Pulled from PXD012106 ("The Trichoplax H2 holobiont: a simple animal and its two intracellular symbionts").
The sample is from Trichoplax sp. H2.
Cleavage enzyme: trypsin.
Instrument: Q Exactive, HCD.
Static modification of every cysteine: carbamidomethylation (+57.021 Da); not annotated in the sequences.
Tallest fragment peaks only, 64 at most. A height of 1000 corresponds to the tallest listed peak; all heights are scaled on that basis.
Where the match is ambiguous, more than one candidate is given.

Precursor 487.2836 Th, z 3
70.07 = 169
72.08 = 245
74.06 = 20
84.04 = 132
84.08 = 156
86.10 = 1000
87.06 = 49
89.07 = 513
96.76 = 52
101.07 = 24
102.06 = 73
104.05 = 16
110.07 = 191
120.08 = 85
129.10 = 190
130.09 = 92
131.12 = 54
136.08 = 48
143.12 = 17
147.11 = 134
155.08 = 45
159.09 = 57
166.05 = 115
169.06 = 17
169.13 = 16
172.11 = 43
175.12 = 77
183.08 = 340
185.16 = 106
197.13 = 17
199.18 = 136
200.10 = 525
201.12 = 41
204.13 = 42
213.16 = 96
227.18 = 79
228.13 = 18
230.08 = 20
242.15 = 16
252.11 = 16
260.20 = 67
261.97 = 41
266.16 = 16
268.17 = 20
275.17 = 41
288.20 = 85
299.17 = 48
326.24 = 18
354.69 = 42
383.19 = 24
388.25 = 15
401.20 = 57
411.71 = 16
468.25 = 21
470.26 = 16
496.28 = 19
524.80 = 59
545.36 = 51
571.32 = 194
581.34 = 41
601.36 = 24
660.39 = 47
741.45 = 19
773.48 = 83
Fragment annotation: immonium L/I = 86.10, b2 = 200.10, b2-NH3 = 183.08, immonium V = 72.08, y5 = 571.32, immonium H = 110.07, immonium P = 70.07, int. II-CO = 199.18, immonium E-H2O = 84.04, int. VI-CO = 185.16, int. VI = 213.16, y2 = 288.20, int. II = 227.18, y1 = 175.12, immonium E = 102.06, y9^2 = 524.80, immonium N = 87.06, b3 = 299.17, int. PG = 155.08, a2 = 172.11, y6^2 = 354.69, y10^2 = 581.34, immonium Q = 101.07, y8^2 = 468.25, int. QV = 228.13, int. VII = 326.24, y7^2 = 411.71, int. NH = 252.11
Best hit: AQVIILNHPGEIR (confidence 99%)
Molecular formula: C65H110N20O18
Calculated mass: 1458.8307 Da
Matched intensity: 63%
Backbone bonds with an ion: 9 of 12
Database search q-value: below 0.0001
Measured neutral mass: 1458.829 Da
Order not fixed by the main ion series: A1-Q2, P9-E11